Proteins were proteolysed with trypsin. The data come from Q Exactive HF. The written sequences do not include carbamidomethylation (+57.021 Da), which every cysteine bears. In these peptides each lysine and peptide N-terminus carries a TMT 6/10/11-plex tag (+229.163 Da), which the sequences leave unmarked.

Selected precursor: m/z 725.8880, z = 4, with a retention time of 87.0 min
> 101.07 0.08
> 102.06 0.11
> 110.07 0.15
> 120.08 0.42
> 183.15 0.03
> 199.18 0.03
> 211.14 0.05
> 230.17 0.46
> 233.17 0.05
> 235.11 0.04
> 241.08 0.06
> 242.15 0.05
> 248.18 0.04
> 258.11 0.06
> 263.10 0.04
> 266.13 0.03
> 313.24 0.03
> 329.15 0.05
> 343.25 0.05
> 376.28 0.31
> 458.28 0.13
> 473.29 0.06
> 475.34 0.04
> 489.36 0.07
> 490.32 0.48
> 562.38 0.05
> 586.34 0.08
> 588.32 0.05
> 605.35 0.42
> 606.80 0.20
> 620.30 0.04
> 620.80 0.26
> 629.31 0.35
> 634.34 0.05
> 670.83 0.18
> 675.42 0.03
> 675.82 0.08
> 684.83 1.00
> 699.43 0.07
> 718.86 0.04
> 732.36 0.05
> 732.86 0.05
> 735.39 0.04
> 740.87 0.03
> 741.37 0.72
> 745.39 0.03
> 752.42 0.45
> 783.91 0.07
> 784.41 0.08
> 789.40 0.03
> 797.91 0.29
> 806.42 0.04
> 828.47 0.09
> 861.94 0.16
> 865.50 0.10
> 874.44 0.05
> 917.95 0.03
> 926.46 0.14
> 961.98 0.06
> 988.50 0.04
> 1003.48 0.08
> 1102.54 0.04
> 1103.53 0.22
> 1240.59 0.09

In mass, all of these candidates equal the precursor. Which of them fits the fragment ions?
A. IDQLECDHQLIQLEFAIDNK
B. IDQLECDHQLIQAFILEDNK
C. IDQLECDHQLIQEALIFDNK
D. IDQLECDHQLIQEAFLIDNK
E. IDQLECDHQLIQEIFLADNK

C - IDQLECDHQLIQEALIFDNK. b and y ions that find a matching peak: 16 for A, 16 for B, 20 for C, 18 for D and 17 for E.

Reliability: 0.99
Interpreted peaks: 684.83 = b9(2+), 741.37 = b10(2+), 490.32 = y2, 230.17 = whole tag, 752.42 = y4, 120.08 = imm(F), 605.35 = y3, 376.28 = y1, 797.91 = b11(2+), 620.80 = b8(2+), 1103.53 = b7, 861.94 = b12(2+), 110.07 = imm(H), 926.46 = b13(2+), 458.28 = b2, 102.06 = imm(E), 865.50 = y5, 828.47 = b5, 1240.59 = b8, 586.34 = b3, 101.07 = imm(Q), 675.82 = b9-H2O(2+), 699.43 = b4, 473.29 = y2-NH3, 258.11 = int(QE), 961.98 = b14(2+), 588.32 = y3-NH3, 329.15 = int(QEA), 732.86 = b10-NH3(2+), 732.36 = b10-H2O(2+), 242.15 = int(QL), 343.25 = b1, 263.10 = int(FD), 735.39 = y4-NH3, 988.50 = b6, 235.11 = int(FD-CO), 266.13 = int(HQ), 917.95 = b13-NH3(2+), 789.40 = b11-NH3(2+)